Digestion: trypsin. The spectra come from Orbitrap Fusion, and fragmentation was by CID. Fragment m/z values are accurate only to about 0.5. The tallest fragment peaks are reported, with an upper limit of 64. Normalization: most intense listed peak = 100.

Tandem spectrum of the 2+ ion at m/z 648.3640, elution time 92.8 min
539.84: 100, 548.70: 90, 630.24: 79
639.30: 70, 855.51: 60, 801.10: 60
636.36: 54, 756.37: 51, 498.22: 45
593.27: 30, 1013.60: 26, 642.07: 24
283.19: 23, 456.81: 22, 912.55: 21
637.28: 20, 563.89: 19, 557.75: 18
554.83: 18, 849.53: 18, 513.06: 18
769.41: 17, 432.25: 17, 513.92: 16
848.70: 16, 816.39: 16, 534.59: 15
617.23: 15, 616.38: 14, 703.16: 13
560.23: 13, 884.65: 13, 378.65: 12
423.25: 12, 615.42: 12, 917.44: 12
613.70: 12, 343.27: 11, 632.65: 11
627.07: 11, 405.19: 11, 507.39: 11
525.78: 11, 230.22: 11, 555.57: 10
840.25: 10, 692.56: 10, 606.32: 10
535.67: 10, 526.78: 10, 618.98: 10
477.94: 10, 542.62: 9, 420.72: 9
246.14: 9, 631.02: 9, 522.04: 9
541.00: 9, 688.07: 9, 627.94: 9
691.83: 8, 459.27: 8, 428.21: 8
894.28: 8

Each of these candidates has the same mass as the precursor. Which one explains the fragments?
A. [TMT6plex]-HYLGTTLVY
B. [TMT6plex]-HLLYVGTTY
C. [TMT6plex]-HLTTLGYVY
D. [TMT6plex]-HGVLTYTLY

Option B. Count the b and y ions that match: 2 for A, 14 for B, 2 for C and 2 for D.

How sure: very strong
Fragment assignments: [(283.19, "y2"), (593.27, "b3"), (639.30, "parent-H2O^2+"), (703.16, "y6"), (756.37, "b4"), (816.39, "y7"), (855.51, "b5"), (912.55, "b6"), (1013.60, "b7")]